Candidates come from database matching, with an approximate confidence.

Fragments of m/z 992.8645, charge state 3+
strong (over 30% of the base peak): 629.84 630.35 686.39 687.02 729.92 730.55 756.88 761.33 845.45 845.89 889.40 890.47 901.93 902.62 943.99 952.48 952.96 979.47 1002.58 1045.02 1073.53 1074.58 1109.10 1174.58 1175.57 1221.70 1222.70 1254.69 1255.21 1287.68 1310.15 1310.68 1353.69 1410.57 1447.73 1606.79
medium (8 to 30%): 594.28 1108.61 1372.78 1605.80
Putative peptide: [TMTpro]-RLEDLQQAISAC[Carbamidomethyl]ITALQTATESPR, 0.99
PTMs: a TMTpro tag on the N-terminus and carbamidomethylation on C12
Molecular formula: C119[13C]7H215N35[15N]2O43S
Explained intensity: 52%
Bond coverage: 12 of 23
From protein: Uncharacterized protein (KY5_7844c, A0A291QMT0)
Location: 338-361
Protein's organism: Streptomyces formicae
Residues the ladder does not order: R1-Q7, T18-E21, S22-R24
Peaks accounted for: 1310.15: b21 2+, 1174.58: y11, 1045.02: b16 2+, 952.96: b14 2+, 686.39: b9 2+ or b3-NH3, 889.40: y8, 1109.10: b17 2+, 845.89: b12 2+, 761.33: y7, 1002.58: y9, 629.84: b8 2+, 901.93: b13 2+, 729.92: b10 2+, 1073.53: y10, 890.47: y8 M+1, 1287.68: y12, 1447.73: y13, 1605.80: y15, 594.28: b7 2+

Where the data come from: The biological source of the sample is Streptomyces formicae. Sample conditions: material: whole-cell biomass; medium: SFM agar; time: 5 days growth. Enzyme used for proteolysis: trypsin. Fragmentation was carried out by CID, with Orbitrap Eclipse as the instrument. Fragment tolerance: 0.5 m/z.